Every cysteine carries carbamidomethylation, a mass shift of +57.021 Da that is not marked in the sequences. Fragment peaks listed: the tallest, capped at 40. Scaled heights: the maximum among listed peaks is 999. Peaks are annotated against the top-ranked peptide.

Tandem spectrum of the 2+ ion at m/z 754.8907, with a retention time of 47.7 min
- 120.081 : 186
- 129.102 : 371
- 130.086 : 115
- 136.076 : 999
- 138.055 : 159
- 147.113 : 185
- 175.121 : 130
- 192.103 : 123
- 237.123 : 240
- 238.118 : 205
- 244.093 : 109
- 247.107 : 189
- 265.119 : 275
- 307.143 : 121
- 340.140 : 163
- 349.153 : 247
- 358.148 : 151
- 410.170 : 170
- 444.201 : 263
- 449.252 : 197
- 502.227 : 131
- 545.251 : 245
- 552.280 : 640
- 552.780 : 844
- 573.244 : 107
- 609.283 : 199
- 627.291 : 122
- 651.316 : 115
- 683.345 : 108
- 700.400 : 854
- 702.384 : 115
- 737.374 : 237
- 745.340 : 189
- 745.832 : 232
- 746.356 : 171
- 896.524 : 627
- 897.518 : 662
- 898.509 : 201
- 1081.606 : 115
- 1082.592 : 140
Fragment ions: 129.102 -> y1-H2O, 130.086 -> y1-NH3, 136.076 -> imm Y, 147.113 -> y1, 237.123 -> a2, 247.107 -> b2-H2O, 265.119 -> b2, 349.153 -> int(YGQ), 410.170 -> b3-H2O, 700.400 -> y7, 896.524 -> y9, 1081.606 -> y11
Match: YTYGQPVPGSVNVK
Match probability: 90%
Other contenders: none
Chemical formula: C69H105N17O21; Precursor mass error: -0.2 ppm; Backbone bonds with an ion: 5 of 13; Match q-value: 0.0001; Precursor neutral mass: 1507.767 Da; Stretches of unproven order: Y1-T2, G4-Q5, P6-V7, P8-V13

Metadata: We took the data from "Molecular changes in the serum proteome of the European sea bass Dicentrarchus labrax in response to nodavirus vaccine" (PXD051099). Species sampled: Dicentrarchus labrax. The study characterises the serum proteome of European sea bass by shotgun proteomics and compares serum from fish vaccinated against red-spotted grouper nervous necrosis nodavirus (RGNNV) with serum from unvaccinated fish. Sample details: material: blood serum. Cleavage enzyme: trypsin. Instrument of acquisition: Orbitrap Exploris 480.